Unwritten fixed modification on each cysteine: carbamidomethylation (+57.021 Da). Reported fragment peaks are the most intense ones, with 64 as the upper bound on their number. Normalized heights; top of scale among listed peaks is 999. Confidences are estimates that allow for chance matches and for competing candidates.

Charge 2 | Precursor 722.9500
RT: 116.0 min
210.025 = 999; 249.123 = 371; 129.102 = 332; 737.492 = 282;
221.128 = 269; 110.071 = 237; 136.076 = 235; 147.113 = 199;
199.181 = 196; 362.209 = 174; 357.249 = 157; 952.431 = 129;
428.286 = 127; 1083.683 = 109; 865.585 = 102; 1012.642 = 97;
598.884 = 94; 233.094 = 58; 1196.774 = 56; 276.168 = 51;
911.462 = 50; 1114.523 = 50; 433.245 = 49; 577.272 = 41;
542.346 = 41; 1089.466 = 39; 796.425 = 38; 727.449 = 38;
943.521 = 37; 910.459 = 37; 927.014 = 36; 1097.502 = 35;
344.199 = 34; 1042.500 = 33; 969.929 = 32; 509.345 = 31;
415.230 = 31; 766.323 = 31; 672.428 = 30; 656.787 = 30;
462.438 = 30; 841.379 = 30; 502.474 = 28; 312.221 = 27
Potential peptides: {"TFLAFKPLVAPIK": "near certain, 99%"}
Formula: C73H117N15O15 | Calculated monoisotopic mass: 1443.8854 Da | Explained intensity: 51% | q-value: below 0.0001 | Protein match: Glycine--tRNA ligase (gars-1, Q10039) | Organism: Caenorhabditis elegans
Interpreted peaks: y1-H2O (129.102) | y1 (147.113) | a2 (221.128) | b2 (249.123) | internal FK (276.168) | b3-H2O (344.199) | y3 (357.249) | b3 (362.209) | b4-H2O (415.230) | y4 (428.286) | b4 (433.245) | y10^2 (542.346) | y11^2 (598.884) | y12^2 (672.428) | y7 (737.492) | y8 (865.585) | y9 (1012.642) | y10 (1083.683) | y11 (1196.774)

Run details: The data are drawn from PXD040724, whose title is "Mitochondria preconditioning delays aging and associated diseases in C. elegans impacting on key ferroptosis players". The origin of the sample is Caenorhabditis elegans. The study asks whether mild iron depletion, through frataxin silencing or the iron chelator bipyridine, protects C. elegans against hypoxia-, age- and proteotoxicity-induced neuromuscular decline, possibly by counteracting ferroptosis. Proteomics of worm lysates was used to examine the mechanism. Conditions of this sample: material: whole worms; extract: tryptic digest of worm lysate. Digestion enzyme: trypsin. Instrument: Q Exactive.